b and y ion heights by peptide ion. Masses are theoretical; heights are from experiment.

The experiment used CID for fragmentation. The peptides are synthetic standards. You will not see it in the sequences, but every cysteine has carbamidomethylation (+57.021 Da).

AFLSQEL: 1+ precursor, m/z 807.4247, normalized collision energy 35
261.145 / 1 (y2);
332.197 / 6 (b3);
389.203 / 6 (y3);
419.229 / 4 (b4);
476.235 / 16 (y4);
547.287 / 25 (b5);
589.319 / 19 (y5);
676.330 / 100 (b6);
736.388 / 2 (y6)

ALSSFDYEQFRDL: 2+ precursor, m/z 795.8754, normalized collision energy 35
247.129 / 5 (y2);
272.160 / 6 (b3);
359.193 / 3 (b4);
403.230 / 58 (y3);
404.203 / 12 (y6^2+);
485.735 / 3 (y7^2+);
506.261 / 12 (b5);
543.249 / 5 (y8^2+);
550.298 / 80 (y4);
616.783 / 12 (y9^2+);
621.288 / 27 (b6);
660.299 / 28 (y10^2+);
672.815 / 76 (b11^2+);
678.357 / 61 (y5);
703.815 / 100 (y11^2+);
730.328 / 61 (b12^2+);
760.357 / 27 (y12^2+);
784.351 / 28 (b7);
807.400 / 53 (y6);
913.394 / 23 (b8);
970.463 / 44 (y7);
1041.452 / 36 (b9);
1085.490 / 81 (y8);
1188.521 / 33 (b10);
1232.558 / 26 (y9);
1319.590 / 20 (y10);
1344.622 / 18 (b11);
1406.622 / 24 (y11)

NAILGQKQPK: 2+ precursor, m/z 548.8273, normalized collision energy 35
186.087 / 10 (b2);
244.166 / 19 (y2);
299.171 / 62 (b3);
314.692 / 1 (y5^2+);
343.203 / 1 (y6^2+);
372.224 / 9 (y3);
399.745 / 12 (y7^2+);
412.255 / 9 (b4);
427.248 / 3 (b8^2+);
456.287 / 55 (y8^2+);
469.277 / 2 (b5);
491.806 / 12 (y9^2+);
500.319 / 7 (y4);
597.336 / 6 (b6);
628.378 / 7 (y5);
685.399 / 79 (y6);
725.430 / 9 (b7);
798.483 / 100 (y7);
853.489 / 35 (b8);
911.567 / 16 (y8)

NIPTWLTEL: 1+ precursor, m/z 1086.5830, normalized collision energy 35
612.314 / 5 (b5);
661.356 / 6 (y5);
725.398 / 19 (b6);
826.446 / 12 (b7);
859.456 / 100 (y7);
955.488 / 39 (b8);
972.540 / 2 (y8)

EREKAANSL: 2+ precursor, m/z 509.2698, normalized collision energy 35
219.134 / 13 (y2);
286.151 / 9 (b2);
333.177 / 13 (y3);
343.185 / 9 (b6^2+);
400.206 / 22 (b7^2+);
404.214 / 9 (y4);
415.194 / 9 (b3);
443.723 / 61 (b8^2+);
444.749 / 100 (y8^2+);
475.251 / 9 (y5);
543.289 / 13 (b4);
614.326 / 13 (b5);
685.363 / 30 (b6);
732.389 / 9 (y7);
799.406 / 17 (b7)

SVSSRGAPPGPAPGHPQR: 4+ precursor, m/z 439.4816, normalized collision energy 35
187.108 / 6 (b2);
287.651 / 2 (b6^2+);
323.169 / 4 (b7^2+);
338.514 / 2 (y10^3+);
346.185 / 2 (y6^2+);
371.696 / 82 (b8^2+);
420.222 / 2 (b9^2+);
430.230 / 9 (y8^2+);
448.733 / 2 (b10^2+);
458.741 / 5 (y9^2+);
494.596 / 2 (y15^3+);
507.267 / 16 (y10^2+);
523.606 / 100 (y16^3+);
555.794 / 8 (y11^2+);
556.629 / 8 (y17^3+);
645.331 / 16 (b7)